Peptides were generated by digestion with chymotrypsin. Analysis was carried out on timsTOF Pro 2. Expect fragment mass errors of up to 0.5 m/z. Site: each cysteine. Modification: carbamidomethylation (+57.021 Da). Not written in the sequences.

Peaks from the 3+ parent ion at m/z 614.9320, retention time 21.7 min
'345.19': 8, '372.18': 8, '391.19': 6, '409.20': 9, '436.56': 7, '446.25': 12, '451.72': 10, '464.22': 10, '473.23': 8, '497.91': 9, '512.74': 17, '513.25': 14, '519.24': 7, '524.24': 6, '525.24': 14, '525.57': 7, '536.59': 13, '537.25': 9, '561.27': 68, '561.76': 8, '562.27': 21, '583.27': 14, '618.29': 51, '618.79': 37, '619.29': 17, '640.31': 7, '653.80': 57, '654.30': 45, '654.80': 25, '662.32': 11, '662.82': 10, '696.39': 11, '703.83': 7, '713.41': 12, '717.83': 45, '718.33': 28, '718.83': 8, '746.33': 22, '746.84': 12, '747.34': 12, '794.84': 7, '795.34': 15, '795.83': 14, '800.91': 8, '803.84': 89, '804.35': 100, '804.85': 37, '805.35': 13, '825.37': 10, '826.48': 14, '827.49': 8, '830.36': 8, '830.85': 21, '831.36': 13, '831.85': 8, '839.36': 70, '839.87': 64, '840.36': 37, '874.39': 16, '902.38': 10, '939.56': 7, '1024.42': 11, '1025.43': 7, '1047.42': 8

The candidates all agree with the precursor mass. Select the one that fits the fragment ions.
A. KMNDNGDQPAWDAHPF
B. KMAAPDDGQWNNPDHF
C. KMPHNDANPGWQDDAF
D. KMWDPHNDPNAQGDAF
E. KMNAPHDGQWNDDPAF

Choose D, KMWDPHNDPNAQGDAF. How many b and y ions does each candidate match? 3 for A, 3 for B, 4 for C, 13 for D and 5 for E.

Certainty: very high
Peak labels:
y_4-H2O	391.19
y_4	409.20
b_3	446.25
b_8²⁺	512.74
y_5-H2O	519.24
y_5	537.25
b_4 or b_9²⁺	561.27
b_10²⁺	618.29
b_5-H2O	640.31
b_11²⁺	653.80
b_12²⁺	717.83
b_13²⁺	746.33
b_14-H2O²⁺	794.84
b_6	795.34
b_14²⁺	803.84
b_15-H2O²⁺	830.36
b_15²⁺	839.36
b_8	1024.42
b_8 13C	1025.43